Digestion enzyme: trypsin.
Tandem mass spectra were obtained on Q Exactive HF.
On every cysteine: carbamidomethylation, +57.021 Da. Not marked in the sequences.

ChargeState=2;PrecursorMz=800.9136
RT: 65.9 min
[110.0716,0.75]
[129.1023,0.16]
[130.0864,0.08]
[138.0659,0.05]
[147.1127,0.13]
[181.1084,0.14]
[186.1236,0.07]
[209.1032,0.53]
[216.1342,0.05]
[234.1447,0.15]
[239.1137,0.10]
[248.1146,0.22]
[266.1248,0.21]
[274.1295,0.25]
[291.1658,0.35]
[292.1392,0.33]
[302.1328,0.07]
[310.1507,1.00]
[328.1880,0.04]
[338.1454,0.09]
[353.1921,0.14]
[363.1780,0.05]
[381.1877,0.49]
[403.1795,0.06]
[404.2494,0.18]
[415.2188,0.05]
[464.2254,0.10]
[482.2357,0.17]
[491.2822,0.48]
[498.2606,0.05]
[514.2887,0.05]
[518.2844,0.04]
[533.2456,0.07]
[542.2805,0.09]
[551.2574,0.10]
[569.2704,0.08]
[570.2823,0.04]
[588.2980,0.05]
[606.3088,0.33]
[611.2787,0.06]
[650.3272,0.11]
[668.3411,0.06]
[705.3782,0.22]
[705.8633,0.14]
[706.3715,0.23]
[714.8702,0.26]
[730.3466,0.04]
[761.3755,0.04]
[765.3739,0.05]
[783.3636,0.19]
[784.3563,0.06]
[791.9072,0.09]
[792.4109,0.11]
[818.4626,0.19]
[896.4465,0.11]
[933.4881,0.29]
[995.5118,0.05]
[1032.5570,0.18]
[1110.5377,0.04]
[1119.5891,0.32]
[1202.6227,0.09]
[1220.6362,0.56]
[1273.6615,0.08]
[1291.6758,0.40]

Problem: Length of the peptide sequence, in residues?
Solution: 16 residues long.

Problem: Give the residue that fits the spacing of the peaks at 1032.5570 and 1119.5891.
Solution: Peak-to-peak difference 87.0321; matches serine (S), residue mass 87.0320.

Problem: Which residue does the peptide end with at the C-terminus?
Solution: That is lysine (K).

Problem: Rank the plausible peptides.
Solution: ATHATSVDIVDSLGSK, 99%

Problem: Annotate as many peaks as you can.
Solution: 110.07 Imm-H, 129.10 y1-H2O, 130.09 y1-NH3, 147.11 y1, 181.11 internal HA-CO, 209.10 internal HA, 216.13 y2-H2O, 234.14 y2, 239.11 internal TH, 291.17 y3, 292.14 b3-H2O, 302.13 internal SVD, 310.15 b3, 328.19 internal VDI, 353.19 a4, 363.18 b4-H2O, 381.19 b4, 403.18 internal TSVD, 404.25 y4, 415.22 internal SVDI, 464.23 b5-H2O, 482.24 b5, 491.28 y5, 498.26 b10++, 551.26 b6-H2O, 569.27 b6, 588.30 y6-H2O, 606.31 y6, 650.33 b7-H2O, 668.34 b7, 705.38 y7, 705.86 y14-H2O++, 706.37 y14-H2O++ M+1, 714.87 y14++, 783.36 b8, 791.91 precursor-H2O++, 792.41 precursor-H2O++ M+1, 818.46 y8, 896.45 b9, 933.49 y9, 995.51 b10, 1032.56 y10, 1110.54 b11, 1119.59 y11, 1202.62 y12-H2O, 1220.64 y12, 1273.66 y13-H2O, 1291.68 y13